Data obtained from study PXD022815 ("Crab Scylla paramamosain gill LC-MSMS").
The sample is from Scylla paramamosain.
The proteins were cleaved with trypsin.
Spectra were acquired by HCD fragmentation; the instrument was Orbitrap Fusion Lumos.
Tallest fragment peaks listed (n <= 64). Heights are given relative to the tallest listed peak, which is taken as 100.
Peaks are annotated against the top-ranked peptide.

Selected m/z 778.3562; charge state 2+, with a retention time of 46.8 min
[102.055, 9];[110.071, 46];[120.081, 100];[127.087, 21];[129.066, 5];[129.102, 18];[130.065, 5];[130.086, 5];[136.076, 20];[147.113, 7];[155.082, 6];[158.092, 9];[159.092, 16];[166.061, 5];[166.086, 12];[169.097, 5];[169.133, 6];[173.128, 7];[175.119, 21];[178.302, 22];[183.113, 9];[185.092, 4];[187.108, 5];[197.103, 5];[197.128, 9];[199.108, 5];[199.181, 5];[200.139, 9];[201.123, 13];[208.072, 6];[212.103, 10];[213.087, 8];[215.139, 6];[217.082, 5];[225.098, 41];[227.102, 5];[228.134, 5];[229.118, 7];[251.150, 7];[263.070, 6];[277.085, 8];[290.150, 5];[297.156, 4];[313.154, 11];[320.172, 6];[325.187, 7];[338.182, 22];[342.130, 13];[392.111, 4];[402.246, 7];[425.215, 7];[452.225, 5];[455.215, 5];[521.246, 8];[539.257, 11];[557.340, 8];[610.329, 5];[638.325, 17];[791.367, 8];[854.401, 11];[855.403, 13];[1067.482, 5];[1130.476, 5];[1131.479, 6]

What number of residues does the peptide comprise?
The peptide is 13 residues long.

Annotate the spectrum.
120.081 immonium F, 110.071 immonium H, 225.098 b2, 338.182 b3, 638.325 b6, 201.123 internal LS, 166.086 y1, 313.154 y2, 854.401 b8, 539.257 b5, 183.113 internal LS-H2O, 102.055 immonium E, 277.085 internal M(+15.99)E, 521.246 b5-H2O, 173.128 internal LS-CO, 251.150 internal HL, 425.215 b4, 320.172 b3-H2O, 1131.479 b10+i, 263.070 internal DM(+15.99), 452.225 internal HLSN, 1130.476 b10, 217.082 internal TD, 610.329 a6, 197.103 a2, 392.111 internal DM(+15.99)E

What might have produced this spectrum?
SHLSNVTDM(+15.99)EIFF, confident, 99%

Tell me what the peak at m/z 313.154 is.
mz=313.154; ion=y2; description=the last 2 residues (FF), charge 1+

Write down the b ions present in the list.
b2, b3, b4, b5, b6, b8 and b10.

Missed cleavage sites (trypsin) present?
No, none.